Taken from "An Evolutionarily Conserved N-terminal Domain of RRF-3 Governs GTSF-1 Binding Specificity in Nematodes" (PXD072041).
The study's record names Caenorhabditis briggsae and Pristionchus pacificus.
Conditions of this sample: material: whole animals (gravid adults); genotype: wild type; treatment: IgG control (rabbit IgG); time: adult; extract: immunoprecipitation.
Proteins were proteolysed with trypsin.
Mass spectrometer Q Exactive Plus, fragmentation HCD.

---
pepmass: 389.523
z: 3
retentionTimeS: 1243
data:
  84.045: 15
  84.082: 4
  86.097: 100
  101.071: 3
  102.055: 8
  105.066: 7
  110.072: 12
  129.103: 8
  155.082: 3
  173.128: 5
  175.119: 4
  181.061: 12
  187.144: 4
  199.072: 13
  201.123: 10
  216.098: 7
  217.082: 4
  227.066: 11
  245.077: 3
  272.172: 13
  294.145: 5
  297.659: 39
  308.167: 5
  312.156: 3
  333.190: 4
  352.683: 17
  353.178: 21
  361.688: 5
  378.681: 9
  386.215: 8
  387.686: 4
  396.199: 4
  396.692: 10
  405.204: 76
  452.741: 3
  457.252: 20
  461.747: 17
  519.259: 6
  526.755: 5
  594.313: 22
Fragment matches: 86.097 imm. L/I, 405.204 y7++, 297.659 y5++, 594.313 y5, 353.178 y6-NH3++, 457.252 y4, 461.747 y8++, 84.045 imm. E-H2O, 272.172 y2, 110.072 imm. H, 227.066 b2-H2O, 201.123 LS internal, 396.692 y7-NH3++, 102.055 a1, 386.215 y3, 216.098 SQ internal, 519.259 y9++, 173.128 LS-CO internal, 308.167 y8+++, 361.688 y6++, 217.082 a2, 396.199 y7-H2O++, 175.119 y1, 245.077 b2, 452.741 y8-H2O++, 101.071 imm. Q
Peptide: EDLSQHANPR
Conf.: 99%
Chemical formula: C47H75N17O18 | Cleavages seen: 9 of 9 | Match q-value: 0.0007 | Protein match: phosphoethanolamine N-methyltransferase (WBGene00106329, A0A454XWE5) | Taxon: Pristionchus pacificus | Measured neutral mass: 1165.547 Da | Order not shown by the fragments: none